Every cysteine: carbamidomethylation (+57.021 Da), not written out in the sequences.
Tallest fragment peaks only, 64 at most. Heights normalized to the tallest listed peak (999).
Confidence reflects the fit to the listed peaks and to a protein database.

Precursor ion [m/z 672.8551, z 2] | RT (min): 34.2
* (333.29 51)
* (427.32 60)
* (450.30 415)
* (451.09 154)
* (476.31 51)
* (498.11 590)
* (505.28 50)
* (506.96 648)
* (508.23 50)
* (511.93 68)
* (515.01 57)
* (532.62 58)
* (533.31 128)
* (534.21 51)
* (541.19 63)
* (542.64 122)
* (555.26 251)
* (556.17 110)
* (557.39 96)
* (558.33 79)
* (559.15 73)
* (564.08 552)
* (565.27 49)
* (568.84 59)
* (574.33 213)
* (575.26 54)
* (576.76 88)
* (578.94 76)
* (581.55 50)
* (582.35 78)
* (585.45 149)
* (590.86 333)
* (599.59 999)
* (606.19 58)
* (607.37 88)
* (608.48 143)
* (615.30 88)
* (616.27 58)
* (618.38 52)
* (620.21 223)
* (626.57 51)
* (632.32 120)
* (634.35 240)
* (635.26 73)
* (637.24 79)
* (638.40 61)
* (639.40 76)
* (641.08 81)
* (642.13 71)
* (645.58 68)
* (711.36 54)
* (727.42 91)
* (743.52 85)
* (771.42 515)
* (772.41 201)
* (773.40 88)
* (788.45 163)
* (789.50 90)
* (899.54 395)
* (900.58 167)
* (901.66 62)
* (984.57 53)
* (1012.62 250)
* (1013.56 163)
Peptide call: GRVGYTHKINAE (confident, 99%)
PTMs: none
Monoisotopic mass: 1343.6946 Da
Precursor error: +0.8 ppm
Species: Schizosaccharomyces pombe
Precursor neutral mass: 1343.696 Da
Peptide ends: one end was not made by the enzyme
Order not fixed by the main ion series: G1-Y5
Fragment ions: 333.29: y3 | 450.30: b8^2+ | 505.28: a5 | 506.96: b9^2+ | 533.31: b5 | 534.21: b5 isotope | 564.08: b10^2+ | 574.33: y5 | 575.26: y5 isotope | 599.59: b11^2+ | 634.35: b6 | 635.26: b6 isotope | 711.36: y6 | 771.42: b7 | 772.41: b7 isotope | 899.54: b8 | 900.58: b8 isotope | 984.57: a9 | 1012.62: b9 | 1013.56: b9 isotope

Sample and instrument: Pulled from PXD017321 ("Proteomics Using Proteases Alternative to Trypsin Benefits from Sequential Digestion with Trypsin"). The sample is from Schizosaccharomyces pombe OY26. The sample: strain: oy26; material: whole cell lysate; extract: in-gel digest with AspN. The proteins were cleaved with Asp-N. Data were collected with CID fragmentation on LTQ Orbitrap Elite. Fragment masses are of low resolution, good to about 0.5 m/z.